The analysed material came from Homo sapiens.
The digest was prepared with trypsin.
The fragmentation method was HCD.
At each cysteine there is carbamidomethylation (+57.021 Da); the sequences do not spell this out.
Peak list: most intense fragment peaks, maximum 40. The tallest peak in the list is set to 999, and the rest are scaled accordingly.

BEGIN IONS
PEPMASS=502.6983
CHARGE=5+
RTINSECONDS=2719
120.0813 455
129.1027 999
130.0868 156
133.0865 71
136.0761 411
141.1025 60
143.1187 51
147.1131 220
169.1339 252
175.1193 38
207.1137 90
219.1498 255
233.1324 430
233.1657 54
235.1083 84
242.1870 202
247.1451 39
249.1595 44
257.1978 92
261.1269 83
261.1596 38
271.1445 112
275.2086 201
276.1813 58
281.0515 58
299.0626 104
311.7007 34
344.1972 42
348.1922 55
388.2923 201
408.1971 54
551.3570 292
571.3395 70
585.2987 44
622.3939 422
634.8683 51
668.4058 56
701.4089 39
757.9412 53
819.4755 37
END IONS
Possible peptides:
- M(ox)IFVGIKKKEERADLIAYLKK, fairly confident, 90%
Modified residues: oxidation on M1; Formula: C116H197N29O30S; From protein: Cytochrome c (CYCS, P99999); Protein positions: 81-101; Organism: Homo sapiens
Identified fragments: [(120.0813, "immonium F"), (129.1027, "y1-H2O"), (130.0868, "y1-NH3"), (136.0761, "immonium Y"), (147.1131, "y1"), (207.1137, "int(AY-CO)"), (219.1498, "int(FV-CO)"), (233.1324, "a2"), (233.1657, "int(IF-CO)"), (235.1083, "int(AY)"), (242.1870, "int(IK)"), (247.1451, "int(FV)"), (257.1978, "y2-H2O"), (261.1269, "b2"), (261.1596, "int(IF)"), (275.2086, "y2"), (276.1813, "y4++"), (311.7007, "y5++"), (344.1972, "b3-CH4SO"), (348.1922, "int(IAY)"), (388.2923, "y3"), (408.1971, "b3"), (551.3570, "y4"), (622.3939, "y5"), (668.4058, "y17+++")]